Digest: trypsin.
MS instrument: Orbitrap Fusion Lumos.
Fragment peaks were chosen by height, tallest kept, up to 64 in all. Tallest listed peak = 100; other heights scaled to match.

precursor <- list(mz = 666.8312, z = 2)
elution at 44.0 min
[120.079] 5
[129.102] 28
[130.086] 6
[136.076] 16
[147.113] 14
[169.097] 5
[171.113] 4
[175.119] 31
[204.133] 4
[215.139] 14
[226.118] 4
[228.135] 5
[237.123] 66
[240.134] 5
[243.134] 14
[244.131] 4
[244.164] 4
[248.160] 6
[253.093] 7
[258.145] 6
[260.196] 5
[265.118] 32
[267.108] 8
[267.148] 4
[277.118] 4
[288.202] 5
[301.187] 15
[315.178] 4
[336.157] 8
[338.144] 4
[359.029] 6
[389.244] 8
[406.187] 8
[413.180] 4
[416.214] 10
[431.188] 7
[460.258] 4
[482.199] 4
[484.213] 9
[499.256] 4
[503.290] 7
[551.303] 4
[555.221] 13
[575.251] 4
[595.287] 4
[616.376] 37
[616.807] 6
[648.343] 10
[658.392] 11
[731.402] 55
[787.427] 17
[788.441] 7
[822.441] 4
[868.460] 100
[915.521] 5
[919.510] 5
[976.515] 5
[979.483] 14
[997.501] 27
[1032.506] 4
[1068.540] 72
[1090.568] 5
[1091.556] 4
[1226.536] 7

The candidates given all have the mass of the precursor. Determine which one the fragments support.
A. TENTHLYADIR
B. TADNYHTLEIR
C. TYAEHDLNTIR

TYAEHDLNTIR, candidate C. Matched b and y ion counts: 2 for A, 2 for B and 11 for C.

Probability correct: 99%
Labelled peaks:
ion	m/z
y1	175.12
y2	288.20
y4	503.29
y5	616.38
y6	731.40
y7	868.46
y8	997.50
y8++	499.26
y9	1068.54
b2	265.12
b3	336.16
a2	237.12
int. TI	215.14
int. LN	228.14
int. HD	253.09
int. EH	267.11
int. AEH	338.14
immonium Y	136.08